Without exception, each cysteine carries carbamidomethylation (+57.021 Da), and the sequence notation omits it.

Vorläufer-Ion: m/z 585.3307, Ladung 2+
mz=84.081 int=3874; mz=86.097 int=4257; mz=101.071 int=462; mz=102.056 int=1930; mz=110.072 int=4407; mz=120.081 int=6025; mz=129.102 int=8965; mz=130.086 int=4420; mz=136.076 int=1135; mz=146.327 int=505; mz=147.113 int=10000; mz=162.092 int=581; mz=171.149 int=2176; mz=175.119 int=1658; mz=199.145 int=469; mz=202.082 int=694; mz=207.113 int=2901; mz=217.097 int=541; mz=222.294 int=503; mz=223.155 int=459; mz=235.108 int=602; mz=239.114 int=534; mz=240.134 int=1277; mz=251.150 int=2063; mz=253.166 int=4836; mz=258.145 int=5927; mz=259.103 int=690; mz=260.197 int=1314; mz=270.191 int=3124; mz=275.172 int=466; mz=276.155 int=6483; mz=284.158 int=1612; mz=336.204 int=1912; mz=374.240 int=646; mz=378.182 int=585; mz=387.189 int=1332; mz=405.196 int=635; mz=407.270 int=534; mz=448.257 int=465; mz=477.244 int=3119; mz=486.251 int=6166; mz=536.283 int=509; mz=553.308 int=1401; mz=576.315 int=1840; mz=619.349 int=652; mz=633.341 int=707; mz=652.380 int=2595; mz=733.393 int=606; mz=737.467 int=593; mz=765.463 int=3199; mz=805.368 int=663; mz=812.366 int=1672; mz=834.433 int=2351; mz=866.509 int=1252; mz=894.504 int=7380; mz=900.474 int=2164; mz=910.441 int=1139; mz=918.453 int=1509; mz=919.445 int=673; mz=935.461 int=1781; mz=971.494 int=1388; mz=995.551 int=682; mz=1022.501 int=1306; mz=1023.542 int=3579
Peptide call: LRPGEVLEEK
Assignment confidence: very strong, 99%
Other contenders: none in contention
Modified residues: none | Calculated monoisotopic mass: 1168.6452 Da | Error: +1.4 ppm | Backbone bonds with an ion: 6 of 9 | Observed mass: 1168.647 Da | Residues whose order the peaks leave open: L1-R2, P3-E5
Annotation:
mz=84.081 int=3874 immonium K-NH3; mz=86.097 int=4257 immonium L/I; mz=101.071 int=462 ?; mz=102.056 int=1930 immonium E; mz=110.072 int=4407 ?; mz=120.081 int=6025 ?; mz=129.102 int=8965 y1-H2O; mz=130.086 int=4420 y1-NH3; mz=136.076 int=1135 ?; mz=146.327 int=505 ?; mz=147.113 int=10000 y1; mz=162.092 int=581 ?; mz=171.149 int=2176 ?; mz=175.119 int=1658 ?; mz=199.145 int=469 ?; mz=202.082 int=694 ?; mz=207.113 int=2901 ?; mz=217.097 int=541 ?; mz=222.294 int=503 ?; mz=223.155 int=459 ?; mz=235.108 int=602 ?; mz=239.114 int=534 ?; mz=240.134 int=1277 ?; mz=251.150 int=2063 ?; mz=253.166 int=4836 b2-NH3; mz=258.145 int=5927 y2-H2O; mz=259.103 int=690 ?; mz=260.197 int=1314 ?; mz=270.191 int=3124 b2; mz=275.172 int=466 ?; mz=276.155 int=6483 y2; mz=284.158 int=1612 ?; mz=336.204 int=1912 ?; mz=374.240 int=646 ?; mz=378.182 int=585 ?; mz=387.189 int=1332 y3-H2O; mz=405.196 int=635 y3; mz=407.270 int=534 ?; mz=448.257 int=465 ?; mz=477.244 int=3119 ?; mz=486.251 int=6166 ?; mz=536.283 int=509 b5-NH3; mz=553.308 int=1401 b5; mz=576.315 int=1840 parent-H2O 2+; mz=619.349 int=652 ?; mz=633.341 int=707 ?; mz=652.380 int=2595 b6; mz=733.393 int=606 ?; mz=737.467 int=593 a7; mz=765.463 int=3199 b7; mz=805.368 int=663 ?; mz=812.366 int=1672 ?; mz=834.433 int=2351 ?; mz=866.509 int=1252 a8; mz=894.504 int=7380 b8; mz=900.474 int=2164 y8; mz=910.441 int=1139 ?; mz=918.453 int=1509 ?; mz=919.445 int=673 ?; mz=935.461 int=1781 ?; mz=971.494 int=1388 ?; mz=995.551 int=682 a9; mz=1022.501 int=1306 ?; mz=1023.542 int=3579 b9

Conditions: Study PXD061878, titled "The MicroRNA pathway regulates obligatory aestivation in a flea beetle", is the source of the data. Sample source (organism): Psylliodes chrysocephalus. Experimental condition: material: whole body, adult females (pool of 4). Digestion: trypsin. The measurements used Q Exactive as the mass spectrometer and HCD for fragmentation.